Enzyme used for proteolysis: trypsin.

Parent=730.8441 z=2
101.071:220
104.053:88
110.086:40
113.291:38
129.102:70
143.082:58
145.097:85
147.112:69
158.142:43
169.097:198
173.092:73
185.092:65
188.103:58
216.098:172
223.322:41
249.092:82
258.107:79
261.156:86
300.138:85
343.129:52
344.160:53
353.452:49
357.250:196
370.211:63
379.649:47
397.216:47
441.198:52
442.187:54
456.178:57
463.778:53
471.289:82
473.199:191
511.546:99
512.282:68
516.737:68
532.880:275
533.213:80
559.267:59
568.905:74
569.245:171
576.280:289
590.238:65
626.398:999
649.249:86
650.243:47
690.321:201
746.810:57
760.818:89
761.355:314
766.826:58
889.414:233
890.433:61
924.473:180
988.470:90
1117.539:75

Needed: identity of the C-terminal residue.
Lysine (K).

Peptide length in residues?
Number of residues: 13.

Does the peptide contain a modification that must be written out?
Yes, oxidation on M10.

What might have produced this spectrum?
NTQEVQANPM(+15.99)ANK, secure

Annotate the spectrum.
101.07 (Imm-Q), 104.05 (Imm-M), 129.10 (y1-18), 147.11 (y1), 188.10 (a2), 216.10 (b2), 261.16 (y2), 344.16 (b3), 456.18 (b4-17), 473.20 (b4), 512.28 (y5-64), 559.27 (y10(2+)), 576.28 (y5), 690.32 (y6), 761.36 (y7), 889.41 (y8), 1117.54 (y10)

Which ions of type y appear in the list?
y1, y2, y5, y6, y7, y8 and y10.

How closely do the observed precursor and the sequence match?
Calculated m/z: 730.8435; error: +0.8 ppm.

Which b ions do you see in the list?
b2, b3 and b4.